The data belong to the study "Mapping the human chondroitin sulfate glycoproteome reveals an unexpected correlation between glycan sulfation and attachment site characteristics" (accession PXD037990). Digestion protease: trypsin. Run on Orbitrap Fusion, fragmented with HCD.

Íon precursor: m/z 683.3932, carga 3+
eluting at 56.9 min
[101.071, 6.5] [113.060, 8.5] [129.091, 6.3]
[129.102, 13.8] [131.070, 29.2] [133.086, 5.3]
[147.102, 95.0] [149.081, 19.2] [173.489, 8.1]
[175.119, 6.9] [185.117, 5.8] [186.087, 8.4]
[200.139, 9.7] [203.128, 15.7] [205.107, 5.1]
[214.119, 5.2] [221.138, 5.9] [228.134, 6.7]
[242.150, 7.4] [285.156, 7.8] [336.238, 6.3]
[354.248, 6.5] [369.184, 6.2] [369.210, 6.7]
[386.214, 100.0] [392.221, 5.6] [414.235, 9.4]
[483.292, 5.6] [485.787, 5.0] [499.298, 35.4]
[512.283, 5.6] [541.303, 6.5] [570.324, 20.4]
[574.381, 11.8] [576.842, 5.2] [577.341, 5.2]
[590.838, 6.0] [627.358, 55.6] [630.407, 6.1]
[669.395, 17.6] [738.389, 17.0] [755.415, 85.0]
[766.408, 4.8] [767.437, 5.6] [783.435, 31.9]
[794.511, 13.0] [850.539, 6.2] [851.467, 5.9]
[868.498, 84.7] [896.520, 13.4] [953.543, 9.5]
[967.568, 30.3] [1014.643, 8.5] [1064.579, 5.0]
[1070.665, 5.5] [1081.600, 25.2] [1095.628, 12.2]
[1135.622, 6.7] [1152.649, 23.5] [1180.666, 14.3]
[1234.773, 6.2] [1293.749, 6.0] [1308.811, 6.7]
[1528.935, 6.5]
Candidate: ADKVGVVNIGQVLQQIPNR [0.99]
PTMs: none | Chemical formula: C89H154N28O27 | Monoisotopic mass: 2047.1538 Da | Matched intensity: 70% | Bond coverage: 13 of 18 | Order not fixed by the main ion series: A1-V4, G5-V6, P17-N18
Fragment ions: y1 = 175.119, y3 = 386.214, y4 = 499.298, y5 = 627.358, y6 = 755.415, y7 = 868.498, y8 = 967.568, y9 = 1095.628, y10 = 1152.649, b4 = 414.235, b6 = 570.324, b7 = 669.395, b8 = 783.435, b8^2 = 392.221, b9 = 896.520, b10 = 953.543, b11 = 1081.600, b11^2 = 541.303, b12 = 1180.666, b12^2 = 590.838, b13 = 1293.749, y3-NH3 = 369.184, y6-NH3 = 738.389, y7-NH3 = 851.467, y10-NH3 = 1135.622, b3-H2O^2 = 149.081, b8-NH3 = 766.408, b11-NH3 = 1064.579, internal GQ = 186.087, internal NI-CO = 200.139, internal VN = 214.119, internal NI = 228.134, internal LQ = 242.150, internal NIG = 285.156, internal LQQI = 483.292, immonium Q = 101.071